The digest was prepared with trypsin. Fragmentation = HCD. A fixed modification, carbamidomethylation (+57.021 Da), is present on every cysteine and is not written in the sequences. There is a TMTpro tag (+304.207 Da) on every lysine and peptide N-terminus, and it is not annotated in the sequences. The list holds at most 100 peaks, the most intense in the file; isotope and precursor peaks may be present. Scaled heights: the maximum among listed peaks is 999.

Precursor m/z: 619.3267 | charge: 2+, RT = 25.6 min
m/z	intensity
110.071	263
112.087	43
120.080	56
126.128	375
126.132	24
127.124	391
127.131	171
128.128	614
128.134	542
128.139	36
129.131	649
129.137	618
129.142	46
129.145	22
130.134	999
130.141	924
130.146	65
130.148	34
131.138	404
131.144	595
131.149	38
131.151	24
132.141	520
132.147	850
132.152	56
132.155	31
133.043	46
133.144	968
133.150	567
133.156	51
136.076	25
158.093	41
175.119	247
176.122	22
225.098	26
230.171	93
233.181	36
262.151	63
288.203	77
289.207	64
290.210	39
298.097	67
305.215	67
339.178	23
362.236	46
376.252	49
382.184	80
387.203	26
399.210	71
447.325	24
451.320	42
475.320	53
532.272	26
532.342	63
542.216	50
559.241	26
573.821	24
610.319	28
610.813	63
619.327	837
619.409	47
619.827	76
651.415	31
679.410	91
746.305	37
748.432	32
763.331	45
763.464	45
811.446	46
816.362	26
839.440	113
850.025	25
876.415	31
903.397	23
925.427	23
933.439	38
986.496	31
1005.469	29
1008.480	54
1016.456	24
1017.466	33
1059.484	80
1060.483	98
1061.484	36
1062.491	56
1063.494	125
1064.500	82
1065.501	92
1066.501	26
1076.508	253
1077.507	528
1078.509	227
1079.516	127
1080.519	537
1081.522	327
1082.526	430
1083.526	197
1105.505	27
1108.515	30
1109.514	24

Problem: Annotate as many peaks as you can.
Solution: Imm-H (110.071), Imm-R-NH3 (112.087), Imm-F (120.080), reporter ion (126.128), reporter ion (126.132), reporter ion (127.124), reporter ion (127.131), reporter ion (128.128), reporter ion (128.134), reporter ion (128.139), reporter ion (129.131), reporter ion (129.137), reporter ion (129.142), reporter ion (129.145), reporter ion (130.134), reporter ion (130.141), reporter ion (130.146), reporter ion (130.148), reporter ion (131.138), reporter ion (131.144), reporter ion (131.149), reporter ion (131.151), reporter ion (132.141), reporter ion (132.147), reporter ion (132.152), reporter ion (132.155), Imm-C(cam) (133.043), reporter ion (133.144), reporter ion (133.150), reporter ion (133.156), y1-NH3 (158.093), y1 (175.119), y1 13C (176.122), y2 (262.151), cleaved tag (305.215), b1 (362.236), y3-NH3 (382.184), y3 (399.210), a2 (447.325), b2 (475.320), b7++ (532.272), b3 (532.342), y4-NH3 (542.216), y4 (559.241), precursor-H2O++ (610.319), precursor-NH3++ (610.813), precursor++ (619.327), precursor++ 13C (619.827), a4 (651.415), b4 (679.410), y6-NH3 (746.305), y6 (763.331), a5 (811.446), b5 (839.440), y7 (876.415)

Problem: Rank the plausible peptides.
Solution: GLGFCHSR (confidence 0.99)

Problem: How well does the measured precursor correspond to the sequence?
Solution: Calc. m/z 619.3252, error +2.4 ppm.

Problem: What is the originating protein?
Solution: Cyclin-dependent kinase 5 (CDK5, Q00535, Homo sapiens), residues 113 to 120.